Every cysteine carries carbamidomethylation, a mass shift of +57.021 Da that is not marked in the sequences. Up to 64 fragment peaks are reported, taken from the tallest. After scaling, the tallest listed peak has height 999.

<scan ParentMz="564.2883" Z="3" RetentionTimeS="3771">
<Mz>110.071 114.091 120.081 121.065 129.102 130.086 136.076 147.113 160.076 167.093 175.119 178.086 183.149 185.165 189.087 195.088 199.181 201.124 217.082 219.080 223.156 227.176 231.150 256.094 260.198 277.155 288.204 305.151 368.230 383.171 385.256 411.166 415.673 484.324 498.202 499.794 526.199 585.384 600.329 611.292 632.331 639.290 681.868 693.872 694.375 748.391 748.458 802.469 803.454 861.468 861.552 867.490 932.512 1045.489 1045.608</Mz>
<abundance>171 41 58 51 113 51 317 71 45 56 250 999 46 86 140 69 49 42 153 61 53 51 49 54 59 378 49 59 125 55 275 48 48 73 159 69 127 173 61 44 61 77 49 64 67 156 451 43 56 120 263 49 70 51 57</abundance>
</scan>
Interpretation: (+42.01)-YVDSEGHLYTVPIR (0.99)
Calculated monoisotopic mass: 1689.8362 Da
Precursor error: +4.0 ppm
Source protein: Caveolin-1 (CAV1, Q03135)
Taxon: Homo sapiens
Precursor neutral mass: 1689.843 Da
Peak assignments: 175.119 is y1; 288.204 is y2; 385.256 is y3; 484.324 is y4; 499.794 is y8(2+); 305.151 is b2; 415.673 is b7(2+); 368.230 is y3-NH3; 178.086 is a1; 277.155 is a2; 167.093 is int GH-CO; 189.087 is int SE-CO; 195.088 is int GH; 201.124 is int TV; 217.082 is int SE; 110.071 is immonium H; 136.076 is immonium Y

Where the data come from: Organism(s): Homo sapiens. Experimental condition: clinical group: histologically normal; time: adult; material: gallbladder; extract: SDS-PAGE gel protein fractionation; method: gel fractionation, LTQ Orbitrap Elite; fraction: 20. The proteins had been digested by trypsin. Which fragmentation method? HCD.